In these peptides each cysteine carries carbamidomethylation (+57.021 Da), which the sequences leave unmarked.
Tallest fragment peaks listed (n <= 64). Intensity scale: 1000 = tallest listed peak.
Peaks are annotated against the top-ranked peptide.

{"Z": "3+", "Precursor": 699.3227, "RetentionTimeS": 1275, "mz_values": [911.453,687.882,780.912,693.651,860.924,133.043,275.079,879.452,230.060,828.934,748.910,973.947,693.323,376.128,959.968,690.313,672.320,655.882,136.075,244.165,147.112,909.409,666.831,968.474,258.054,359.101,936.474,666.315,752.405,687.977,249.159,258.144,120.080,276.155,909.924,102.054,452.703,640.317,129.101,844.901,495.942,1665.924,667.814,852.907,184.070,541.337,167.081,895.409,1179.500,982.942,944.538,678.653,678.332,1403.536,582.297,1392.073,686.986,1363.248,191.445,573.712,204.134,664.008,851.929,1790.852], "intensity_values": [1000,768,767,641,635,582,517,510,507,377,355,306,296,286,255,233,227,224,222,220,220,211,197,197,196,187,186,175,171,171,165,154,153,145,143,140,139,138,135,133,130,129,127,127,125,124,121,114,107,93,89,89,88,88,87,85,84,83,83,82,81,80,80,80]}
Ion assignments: 147.112 y1 +K; 204.134 y2 +G; 687.882 y12 2+; 752.405 y13 2+ +E; 780.912 y14 2+ +G; 860.924 y15 2+ +C; 911.453 y16 2+ +T; 968.474 y17 2+ +N; 275.079 b2 +CN; 376.128 b3 +T; 129.101 y1-H2O; 655.882 y12-CH4SO 2+; 748.910 y14-CH4SO 2+; 851.929 y15-H2O 2+; 879.452 y16-CH4SO 2+; 936.474 y17-CH4SO 2+; 959.968 y17-NH3 2+; 258.054 b2-NH3; 359.101 b3-NH3; 133.043 a1; 693.323 precursor-H2O 3+; 693.651 precursor-NH3 3+; 102.054 imm(E)
Candidates, best first: {"CNTCGEPITDRM(+15.99)LRATGK": "high, 90%"}
Monoisotopic mass: 2094.9609 Da | Error: -7.0 ppm | Intensity explained: 58% | Organism: Homo sapiens

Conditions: Sample source (organism): Homo sapiens. Digested with trypsin. The fragmentation method was HCD.